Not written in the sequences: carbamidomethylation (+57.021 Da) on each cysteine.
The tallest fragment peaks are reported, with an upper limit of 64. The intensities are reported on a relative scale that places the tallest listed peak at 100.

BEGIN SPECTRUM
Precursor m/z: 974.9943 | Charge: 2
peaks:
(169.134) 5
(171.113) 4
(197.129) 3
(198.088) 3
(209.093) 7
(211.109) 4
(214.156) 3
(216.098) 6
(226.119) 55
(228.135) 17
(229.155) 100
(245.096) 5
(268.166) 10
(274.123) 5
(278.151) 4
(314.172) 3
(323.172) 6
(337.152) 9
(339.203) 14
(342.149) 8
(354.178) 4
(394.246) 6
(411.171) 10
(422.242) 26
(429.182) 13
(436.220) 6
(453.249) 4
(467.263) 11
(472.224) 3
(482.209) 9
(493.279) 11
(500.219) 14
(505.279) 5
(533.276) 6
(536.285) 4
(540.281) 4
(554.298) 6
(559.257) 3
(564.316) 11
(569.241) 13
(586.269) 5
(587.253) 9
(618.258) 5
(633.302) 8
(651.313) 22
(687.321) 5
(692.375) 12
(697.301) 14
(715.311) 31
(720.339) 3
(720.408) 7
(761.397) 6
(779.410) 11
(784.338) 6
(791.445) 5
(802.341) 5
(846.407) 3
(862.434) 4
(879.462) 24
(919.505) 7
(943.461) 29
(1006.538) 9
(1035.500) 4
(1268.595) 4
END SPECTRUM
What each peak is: 229.155 is y2; 846.407 is y8; 943.461 is y9; 228.135 is b2; 453.249 is b4; 720.408 is b7; 791.445 is b8; 919.505 is b9; 1006.538 is b10; 339.203 is y3-H2O; 879.462 is y9-CH4SO; 211.109 is b2-NH3; 436.220 is b4-NH3; 533.276 is b5-NH3; 268.166 is internal-PVA; 323.172 is internal-PQP; 342.149 is internal-PPM[+15.9949]; 354.178 is internal-QPQ; 422.242 is internal-PQPV; 429.182 is internal-SPPM[+15.9949]; 467.263 is internal-PVAAQ; 493.279 is internal-PQPVA; 500.219 is internal-PPM[+15.9949]SA; 554.298 is internal-PVAAQS; 564.316 is internal-PQPVAA; 587.253 is internal-PPM[+15.9949]SAS; 618.258 is internal-PM[+15.9949]SASQ
Leading candidate: VQPQPVAAQSPPM[+15.9949]SASQPL
Confidence: strong
Also possible: nothing close
Elemental formula: C84H137N23O28S
Theoretical neutral mass: 1947.9724 Da
Mass error: +0.8 ppm
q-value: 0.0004
Measured neutral mass: 1947.974 Da
Order not fixed by the main ion series: V1-Q2, P3-Q4, P5-A7, P12-Q17, P18-L19

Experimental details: Source species: Caenorhabditis elegans. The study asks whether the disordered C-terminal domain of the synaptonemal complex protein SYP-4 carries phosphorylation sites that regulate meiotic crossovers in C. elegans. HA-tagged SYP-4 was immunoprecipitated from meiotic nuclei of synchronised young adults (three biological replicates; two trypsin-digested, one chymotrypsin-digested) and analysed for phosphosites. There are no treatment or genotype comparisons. Sample details: strain: syp-4::ha(ie29); gfp::cosa-1(meIs8); genotype: HA-tagged SYP-4, GFP-tagged COSA-1; material: meiotic nuclei from germline; time: young adult (48 hours after L1); medium: peptone-enriched nematode growth medium with E. coli OP50; treatment: bait: anti-HA antibody (SYP-4::HA); extract: anti-HA immunoprecipitation, in-gel digestion. Enzyme: chymotrypsin.